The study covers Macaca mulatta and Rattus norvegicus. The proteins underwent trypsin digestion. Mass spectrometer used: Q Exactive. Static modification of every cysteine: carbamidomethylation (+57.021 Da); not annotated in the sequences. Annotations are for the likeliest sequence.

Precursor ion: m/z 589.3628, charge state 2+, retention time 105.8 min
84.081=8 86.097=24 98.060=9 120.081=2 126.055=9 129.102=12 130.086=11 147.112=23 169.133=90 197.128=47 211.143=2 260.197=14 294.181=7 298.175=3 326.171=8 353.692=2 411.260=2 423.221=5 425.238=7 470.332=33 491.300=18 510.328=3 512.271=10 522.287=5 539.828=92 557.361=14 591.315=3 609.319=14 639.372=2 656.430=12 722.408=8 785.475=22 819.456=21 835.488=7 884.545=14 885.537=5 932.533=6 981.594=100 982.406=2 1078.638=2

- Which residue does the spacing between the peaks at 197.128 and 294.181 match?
  The observed gap, 97.053, agrees with the residue mass of proline (P), 97.053.

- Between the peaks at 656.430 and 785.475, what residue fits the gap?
  gap=129.045; residue=glutamate (E); residue mass=129.043

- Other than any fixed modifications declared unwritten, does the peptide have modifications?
  Modifications to report: none.

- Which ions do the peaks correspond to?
    147.112 y1
  260.197 y2
  470.332 y4
  557.361 y5
  656.430 y6
  785.475 y7
  884.545 y8
  981.594 y9
  491.300 y9++
  1078.638 y10
  539.828 y10++
  197.128 b2
  294.181 b3
  522.287 b5
  129.102 y1-H2O
  130.086 y1-NH3
  169.133 a2
  211.143 internal-PL
  298.175 internal-SPL
  326.171 internal-PVE
  411.260 internal-SPLI
  423.221 internal-PPVE
  425.238 internal-PVEV
  512.271 internal-PVEVS
  609.319 internal-PPVEVS
  84.081 imm. K-NH3
  86.097 imm. L/I

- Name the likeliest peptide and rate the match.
  VPPVEVSPLIK [99%]